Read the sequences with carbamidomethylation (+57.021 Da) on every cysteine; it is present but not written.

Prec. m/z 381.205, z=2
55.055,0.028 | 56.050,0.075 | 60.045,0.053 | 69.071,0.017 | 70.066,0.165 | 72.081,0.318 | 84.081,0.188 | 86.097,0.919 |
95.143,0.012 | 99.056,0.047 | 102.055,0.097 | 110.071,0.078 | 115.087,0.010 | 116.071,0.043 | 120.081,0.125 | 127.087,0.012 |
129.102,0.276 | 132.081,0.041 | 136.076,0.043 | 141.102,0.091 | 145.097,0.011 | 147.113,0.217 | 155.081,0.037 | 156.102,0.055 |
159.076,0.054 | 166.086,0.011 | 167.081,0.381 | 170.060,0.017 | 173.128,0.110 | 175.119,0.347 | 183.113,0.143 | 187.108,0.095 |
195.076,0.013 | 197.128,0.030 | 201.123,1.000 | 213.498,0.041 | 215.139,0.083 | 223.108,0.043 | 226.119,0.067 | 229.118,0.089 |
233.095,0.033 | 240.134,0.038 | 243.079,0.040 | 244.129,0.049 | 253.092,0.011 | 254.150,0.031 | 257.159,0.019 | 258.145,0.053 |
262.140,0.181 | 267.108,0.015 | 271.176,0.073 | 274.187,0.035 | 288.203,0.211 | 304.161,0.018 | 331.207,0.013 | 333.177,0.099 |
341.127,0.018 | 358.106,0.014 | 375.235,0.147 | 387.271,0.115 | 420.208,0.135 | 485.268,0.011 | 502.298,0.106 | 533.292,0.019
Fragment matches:
| m/z | ion |
|---|---|
| 147.11 | y1 |
| 262.14 | y2 |
| 333.18 | y3 |
| 420.21 | y4 |
| 533.29 | y5 |
| 229.12 | b2 |
| 129.10 | y1-H2O |
| 244.13 | y2-H2O |
| 258.15 | y5-H2O^2+ |
| 201.12 | a2 |
| 60.05 | imm. S |
| 84.08 | imm. K-NH3 |
| 86.10 | imm. L/I |
Top candidate: DLLSADK
Est. probability: 0.95
PTMs: none
Theoretical neutral mass: 760.3967 Da
Explained intensity: 47%
Bond coverage: 5 of 6
Source protein: Aconitate hydratase, mitochondrial (ACO1, P19414)
Protein positions: 321-327
Organism: Saccharomyces cerevisiae
Observed mass: 760.395 Da
Order taken from the database: D1-L2

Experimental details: Sampled organism(s): Saccharomyces cerevisiae. Baker's yeast strains (wild type, RPN4 deletion, and reduced-proteasome PRE1 promoter mutant) were exposed briefly to ethanol. The proteomes were compared to see how the ubiquitin-proteasome system and Rpn4 shape the ethanol stress response. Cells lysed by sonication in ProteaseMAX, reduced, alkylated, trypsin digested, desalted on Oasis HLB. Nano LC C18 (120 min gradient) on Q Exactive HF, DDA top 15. Experimental condition: medium: YPD. The proteins had been digested by trypsin. Mass spectrometer used: Q Exactive HF.